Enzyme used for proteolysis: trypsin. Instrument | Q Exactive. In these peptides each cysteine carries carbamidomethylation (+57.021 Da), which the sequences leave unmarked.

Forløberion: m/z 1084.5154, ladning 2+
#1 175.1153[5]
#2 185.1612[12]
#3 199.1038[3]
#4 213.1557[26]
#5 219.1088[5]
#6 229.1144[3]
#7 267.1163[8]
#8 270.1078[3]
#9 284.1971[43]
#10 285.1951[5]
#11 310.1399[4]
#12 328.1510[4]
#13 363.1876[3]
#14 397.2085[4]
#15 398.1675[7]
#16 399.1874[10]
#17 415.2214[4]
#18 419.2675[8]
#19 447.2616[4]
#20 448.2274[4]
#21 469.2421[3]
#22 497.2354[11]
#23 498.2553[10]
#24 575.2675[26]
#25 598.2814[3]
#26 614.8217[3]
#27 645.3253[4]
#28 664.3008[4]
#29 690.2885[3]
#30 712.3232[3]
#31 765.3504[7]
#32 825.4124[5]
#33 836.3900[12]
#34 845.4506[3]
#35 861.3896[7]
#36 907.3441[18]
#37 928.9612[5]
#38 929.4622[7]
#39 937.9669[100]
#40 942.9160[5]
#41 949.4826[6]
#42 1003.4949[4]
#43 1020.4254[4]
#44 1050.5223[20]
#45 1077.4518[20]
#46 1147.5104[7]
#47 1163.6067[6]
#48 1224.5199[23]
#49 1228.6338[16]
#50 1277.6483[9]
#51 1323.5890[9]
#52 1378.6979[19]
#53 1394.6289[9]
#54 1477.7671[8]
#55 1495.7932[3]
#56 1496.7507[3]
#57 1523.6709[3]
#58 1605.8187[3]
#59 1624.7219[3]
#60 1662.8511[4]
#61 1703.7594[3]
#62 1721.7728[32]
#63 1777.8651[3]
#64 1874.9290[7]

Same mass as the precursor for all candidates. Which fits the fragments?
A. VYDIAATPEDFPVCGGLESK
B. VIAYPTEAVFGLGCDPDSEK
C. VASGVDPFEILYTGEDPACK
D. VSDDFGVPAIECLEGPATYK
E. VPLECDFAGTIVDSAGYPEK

B
b and y ions matched to peaks: 1 for A, 17 for B, 0 for C, 1 for D and 1 for E.

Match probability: 99%
Fragment assignments:
199.1038 int PT
284.1971 b3+
285.1951 b3+ isotope
310.1399 int PTE-H2O
328.1510 int PTE
363.1876 y3+
399.1874 int PTEA
419.2675 a4+
447.2616 b4+
498.2553 int PTEAV
575.2675 y5+
645.3253 int PTEAVF
690.2885 y6+
845.4506 b8+
861.3896 y16++
907.3441 y8+
942.9160 y17++
1020.4254 y9+
1077.4518 y10+
1224.5199 y11+
1323.5890 y12+
1394.6289 y13+
1523.6709 y14+
1624.7219 y15+
1703.7594 y16-H2O+
1721.7728 y16+